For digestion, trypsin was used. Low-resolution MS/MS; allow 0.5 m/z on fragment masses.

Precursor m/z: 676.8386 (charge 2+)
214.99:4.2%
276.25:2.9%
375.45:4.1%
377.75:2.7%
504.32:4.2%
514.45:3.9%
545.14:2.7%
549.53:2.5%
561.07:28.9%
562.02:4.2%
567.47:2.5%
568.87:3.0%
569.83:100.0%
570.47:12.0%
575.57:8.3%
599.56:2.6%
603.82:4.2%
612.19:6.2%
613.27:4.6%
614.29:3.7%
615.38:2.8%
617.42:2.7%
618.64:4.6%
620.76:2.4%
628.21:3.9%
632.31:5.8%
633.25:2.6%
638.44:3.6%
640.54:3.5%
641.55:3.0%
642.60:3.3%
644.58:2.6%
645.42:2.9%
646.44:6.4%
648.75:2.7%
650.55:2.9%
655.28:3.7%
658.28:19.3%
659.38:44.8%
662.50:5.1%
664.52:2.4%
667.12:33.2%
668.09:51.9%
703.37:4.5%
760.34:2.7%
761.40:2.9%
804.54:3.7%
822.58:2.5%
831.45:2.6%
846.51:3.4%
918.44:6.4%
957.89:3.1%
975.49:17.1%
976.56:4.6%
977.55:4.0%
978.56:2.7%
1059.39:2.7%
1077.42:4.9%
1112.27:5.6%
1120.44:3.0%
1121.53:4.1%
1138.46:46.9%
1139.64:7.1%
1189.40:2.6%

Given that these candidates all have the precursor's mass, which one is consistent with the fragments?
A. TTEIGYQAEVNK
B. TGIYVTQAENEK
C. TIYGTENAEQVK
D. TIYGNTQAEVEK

The answer is TIYGNTQAEVEK, option D. Count the b and y ions that match: 1 for A, 3 for B, 6 for C and 16 for D.

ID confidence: 99%
Matched peaks:
m/z 569.83: y10++
m/z 668.09: precursor-H2O++
m/z 1138.46: y10
m/z 561.07: y10-H2O++
m/z 975.49: y9
m/z 575.57: y5
m/z 1139.64: y10 M+1
m/z 918.44: y8
m/z 632.31: b6-H2O
m/z 1077.42: b10
m/z 976.56: y9 M+1
m/z 703.37: y6
m/z 504.32: y4
m/z 1121.53: y10-NH3
m/z 804.54: y7
m/z 1120.44: y10-H2O
m/z 761.40: b7-NH3
m/z 276.25: y2
m/z 760.34: b7-H2O
m/z 831.45: b8-H2O